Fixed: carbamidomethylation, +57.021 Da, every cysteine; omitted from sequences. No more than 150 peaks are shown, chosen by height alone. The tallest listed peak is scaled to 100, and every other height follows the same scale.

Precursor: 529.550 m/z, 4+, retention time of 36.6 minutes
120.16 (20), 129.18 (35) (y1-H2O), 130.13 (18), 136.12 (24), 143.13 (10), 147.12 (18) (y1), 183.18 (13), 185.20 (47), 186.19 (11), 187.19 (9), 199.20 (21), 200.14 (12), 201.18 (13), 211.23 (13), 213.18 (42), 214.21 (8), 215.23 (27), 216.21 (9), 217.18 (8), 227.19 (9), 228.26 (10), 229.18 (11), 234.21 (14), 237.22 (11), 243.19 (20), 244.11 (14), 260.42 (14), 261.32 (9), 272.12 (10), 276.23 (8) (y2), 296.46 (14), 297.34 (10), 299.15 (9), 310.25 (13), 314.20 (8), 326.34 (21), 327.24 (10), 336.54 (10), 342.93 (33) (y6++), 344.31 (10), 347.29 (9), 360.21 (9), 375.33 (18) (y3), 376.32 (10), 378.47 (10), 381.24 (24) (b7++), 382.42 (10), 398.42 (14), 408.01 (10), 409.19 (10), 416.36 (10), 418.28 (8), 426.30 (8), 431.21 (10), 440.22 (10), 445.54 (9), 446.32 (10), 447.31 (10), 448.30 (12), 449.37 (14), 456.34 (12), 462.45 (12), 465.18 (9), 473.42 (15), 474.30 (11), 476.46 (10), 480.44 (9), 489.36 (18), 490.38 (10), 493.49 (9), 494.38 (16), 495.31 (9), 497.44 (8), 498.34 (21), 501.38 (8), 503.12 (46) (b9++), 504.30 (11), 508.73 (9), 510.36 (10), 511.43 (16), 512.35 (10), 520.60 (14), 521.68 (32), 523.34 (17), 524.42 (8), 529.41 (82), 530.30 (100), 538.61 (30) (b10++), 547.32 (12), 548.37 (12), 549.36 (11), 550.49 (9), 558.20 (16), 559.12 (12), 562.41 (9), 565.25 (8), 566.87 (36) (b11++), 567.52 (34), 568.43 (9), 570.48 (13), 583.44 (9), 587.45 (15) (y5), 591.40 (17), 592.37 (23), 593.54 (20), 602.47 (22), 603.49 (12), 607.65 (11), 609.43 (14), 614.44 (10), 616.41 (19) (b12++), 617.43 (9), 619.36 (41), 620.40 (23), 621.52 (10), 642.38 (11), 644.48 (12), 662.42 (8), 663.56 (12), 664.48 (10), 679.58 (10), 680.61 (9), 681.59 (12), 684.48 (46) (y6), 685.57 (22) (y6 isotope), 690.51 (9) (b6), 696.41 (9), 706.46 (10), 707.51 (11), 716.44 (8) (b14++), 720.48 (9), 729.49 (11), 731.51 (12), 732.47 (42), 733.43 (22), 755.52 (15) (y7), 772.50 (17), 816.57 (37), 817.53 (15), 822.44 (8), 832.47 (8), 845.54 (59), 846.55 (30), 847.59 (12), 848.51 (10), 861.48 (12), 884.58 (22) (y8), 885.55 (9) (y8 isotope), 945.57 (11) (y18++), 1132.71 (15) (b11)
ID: KPLHTIAENAGVEAPLVVEK 0.99
PTMs: none
Elemental formula: C95H159N25O29
Cleavages seen: 13 of 19
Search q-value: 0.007
Source protein: Heat shock protein 60 (A0A913XXE1)
Location: 484-503
Protein's organism: Exaiptasia diaphana
Stretches of unproven order: K1-P2, L3-I6, E8-N9, L16-V17

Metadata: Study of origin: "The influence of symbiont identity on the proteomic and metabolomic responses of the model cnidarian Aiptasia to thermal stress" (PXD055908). Sample species: Exaiptasia diaphana. Conditions of this sample: material: host tissue fraction (symbionts removed). Digest: trypsin. Mass spectrometer Orbitrap Fusion Lumos, fragmentation HCD. Fragment tolerance: 0.5 m/z.